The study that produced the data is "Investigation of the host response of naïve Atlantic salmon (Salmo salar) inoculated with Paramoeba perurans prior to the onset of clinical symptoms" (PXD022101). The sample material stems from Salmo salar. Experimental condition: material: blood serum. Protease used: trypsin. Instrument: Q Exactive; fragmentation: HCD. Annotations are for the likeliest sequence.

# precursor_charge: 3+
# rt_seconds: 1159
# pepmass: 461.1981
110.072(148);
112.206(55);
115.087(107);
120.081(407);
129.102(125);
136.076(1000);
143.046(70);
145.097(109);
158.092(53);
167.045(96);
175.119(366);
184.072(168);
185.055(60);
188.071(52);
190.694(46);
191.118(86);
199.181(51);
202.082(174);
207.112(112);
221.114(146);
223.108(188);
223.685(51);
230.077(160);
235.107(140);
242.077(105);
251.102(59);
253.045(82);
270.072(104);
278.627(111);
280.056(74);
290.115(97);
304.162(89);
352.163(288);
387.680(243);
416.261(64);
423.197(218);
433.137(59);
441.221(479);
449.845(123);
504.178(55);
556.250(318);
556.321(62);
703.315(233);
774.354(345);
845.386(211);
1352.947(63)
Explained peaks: {"immonium H": 110.07, "immonium F": 120.08, "immonium Y": 136.08, "y1-NH3": 158.09, "y1": 175.12, "a2": 202.08, "int. YA-CO": 207.11, "y3(2+)": 221.11, "int. SY-CO": 223.11, "b2": 230.08, "int. YA": 235.11, "int. SY": 251.10, "b3-NH3": 270.07, "y4(2+)": 278.63, "y2": 304.16, "y5(2+)": 352.16, "y6(2+)": 387.68, "y7(2+)": 423.20, "y3": 441.22, "y4": 556.25, "y5": 703.32, "y6": 774.35, "y7": 845.39}
Best match: NDGSYAAFDHER
Certainty: 99%
PTMs: none
Elemental formula: C58H80N18O22
Calculated mass: 1380.5695 Da
Error: +2.2 ppm
Intensity explained: 75%
Backbone bonds with an ion: 8 of 11
Protein: Complement C3 isoform X1 (LOC106564830, A0A1S3L7F1)
Location: 1052-1063
Organism: Salmo salar
Precursor neutral mass: 1380.572 Da